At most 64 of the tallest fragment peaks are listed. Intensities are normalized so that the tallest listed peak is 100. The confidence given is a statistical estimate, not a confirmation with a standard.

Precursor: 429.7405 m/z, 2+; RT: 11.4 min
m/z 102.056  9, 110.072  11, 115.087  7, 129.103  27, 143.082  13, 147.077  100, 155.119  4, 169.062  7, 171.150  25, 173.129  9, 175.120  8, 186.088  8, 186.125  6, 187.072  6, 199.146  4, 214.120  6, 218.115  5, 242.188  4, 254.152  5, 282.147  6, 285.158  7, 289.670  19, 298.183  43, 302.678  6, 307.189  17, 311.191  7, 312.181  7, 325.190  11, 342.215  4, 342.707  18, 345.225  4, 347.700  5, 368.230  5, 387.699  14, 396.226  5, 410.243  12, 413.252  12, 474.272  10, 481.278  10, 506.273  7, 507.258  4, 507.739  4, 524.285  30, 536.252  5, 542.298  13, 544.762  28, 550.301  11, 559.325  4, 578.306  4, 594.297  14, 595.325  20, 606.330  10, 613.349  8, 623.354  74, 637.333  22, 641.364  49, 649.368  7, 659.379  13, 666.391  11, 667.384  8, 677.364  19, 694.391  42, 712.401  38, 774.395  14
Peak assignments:
ion	m/z
y2 +AG	147.077
y3 +A	218.115
y6 +KNV	559.325
b2 +EG	187.072
b5 +LKN	542.298
b6 +V	641.364
b7 +A	712.401
b2-H2O	169.062
b3-H2O	282.147
b4-H2O	410.243
b5-H2O	524.285
b6-H2O	623.354
b6-H2O²⁺	312.181
b7-H2O	694.391
b7-H2O²⁺	347.700
a1	102.056
int AA-CO	115.087
int AA	143.082
int NV-CO	186.125
int NV	214.120
int LK	242.188
int NVA	285.158
int KNV	342.215
int GLKN	413.252
Candidate: EGLKNVAAG, 99%
Mods: none
Formula: C36H63N11O13
Theoretical neutral mass: 857.4607 Da
Error: +6.7 ppm
Intensity explained: 49%
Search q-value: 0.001
Neutral mass: 857.466 Da
Order taken from the database: E1-G2, K4-N5, A8-G9

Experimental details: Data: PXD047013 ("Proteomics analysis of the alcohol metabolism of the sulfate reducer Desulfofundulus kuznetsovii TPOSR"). Sample organism: Desulfofundulus sp. TPOSR. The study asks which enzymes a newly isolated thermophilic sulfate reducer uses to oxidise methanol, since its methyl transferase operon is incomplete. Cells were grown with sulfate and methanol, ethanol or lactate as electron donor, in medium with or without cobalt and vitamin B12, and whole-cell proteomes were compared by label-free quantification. Conditions of this sample: strain: TPOSR (DSM 110707); genome: GCF_011393055.1; material: cells; treatment: methanol (20 mM) as electron donor; time: mid-exponential phase. The sample was digested using trypsin. MS2 spectra: HCD, acquired on Orbitrap Exploris 480.